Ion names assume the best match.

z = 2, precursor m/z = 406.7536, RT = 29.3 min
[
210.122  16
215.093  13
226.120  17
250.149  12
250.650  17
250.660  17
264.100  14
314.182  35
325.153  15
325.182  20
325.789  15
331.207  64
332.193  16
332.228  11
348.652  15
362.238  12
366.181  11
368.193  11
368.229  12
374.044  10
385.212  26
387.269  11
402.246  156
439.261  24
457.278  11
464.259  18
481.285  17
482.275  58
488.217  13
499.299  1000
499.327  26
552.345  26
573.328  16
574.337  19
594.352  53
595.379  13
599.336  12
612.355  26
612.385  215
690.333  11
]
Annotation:
| m/z | ion |
|---|---|
| 331.207 | y3 |
| 402.246 | y4 |
| 499.299 | y5 |
| 250.149 | y5++ |
| 612.385 | y6 |
| 314.182 | y3-NH3 |
| 385.212 | y4-NH3 |
| 482.275 | y5-NH3 |
| 226.120 | int. PAG |
Candidate: SLLPAGVR (confident, 99%)
Mods: none
Formula: C36H65N11O10
Precursor mass error: +1.3 ppm
Backbone bonds with an ion: 4 of 7
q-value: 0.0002
Source protein: Glutamate 5-kinase (proB, B8GYI6)
Position in protein: 304-311
Taxon: Caulobacter vibrioides
Precursor neutral mass: 811.493 Da

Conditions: Origin (species): Caulobacter vibrioides NA1000. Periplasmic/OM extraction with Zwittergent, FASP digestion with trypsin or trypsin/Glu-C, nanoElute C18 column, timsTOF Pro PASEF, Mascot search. Experimental condition: strain: NA1000; medium: PYE. The protease used was trypsin. The instrument was timsTOF Pro.